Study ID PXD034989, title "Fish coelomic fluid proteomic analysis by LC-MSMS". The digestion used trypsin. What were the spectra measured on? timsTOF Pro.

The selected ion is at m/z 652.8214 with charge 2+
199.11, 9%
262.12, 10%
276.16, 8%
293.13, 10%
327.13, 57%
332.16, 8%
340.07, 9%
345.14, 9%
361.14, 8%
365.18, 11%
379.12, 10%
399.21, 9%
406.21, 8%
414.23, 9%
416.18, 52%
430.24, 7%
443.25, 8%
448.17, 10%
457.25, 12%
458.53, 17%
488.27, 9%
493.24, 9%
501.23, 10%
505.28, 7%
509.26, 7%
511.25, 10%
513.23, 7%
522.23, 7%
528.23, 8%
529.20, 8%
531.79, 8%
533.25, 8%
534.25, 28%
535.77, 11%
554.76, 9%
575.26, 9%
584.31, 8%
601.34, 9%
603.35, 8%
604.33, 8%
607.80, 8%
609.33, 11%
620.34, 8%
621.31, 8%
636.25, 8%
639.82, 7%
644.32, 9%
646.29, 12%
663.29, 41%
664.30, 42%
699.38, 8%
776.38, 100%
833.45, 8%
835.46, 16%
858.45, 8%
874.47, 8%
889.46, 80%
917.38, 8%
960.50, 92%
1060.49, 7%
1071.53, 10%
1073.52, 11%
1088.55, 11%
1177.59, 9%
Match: DTQALLEEETR
Confidence in the match: confident, 99%
Mods: none
Formula: C53H89N15O23
Calculated monoisotopic mass: 1303.6256 Da
Matched intensity: 52%
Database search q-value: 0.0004
Order not fixed by the main ion series: D1-T2, T10-R11
Ions assigned:
276.16 → y2
327.13 → b3-H2O
345.14 → b3
414.23 → int TQAL
416.18 → b4
511.25 → b5-H2O
534.25 → y4
535.77 → y9-H2O 2+
663.29 → y5
776.38 → y6
889.46 → y7
960.50 → y8
1071.53 → y9-NH3
1088.55 → y9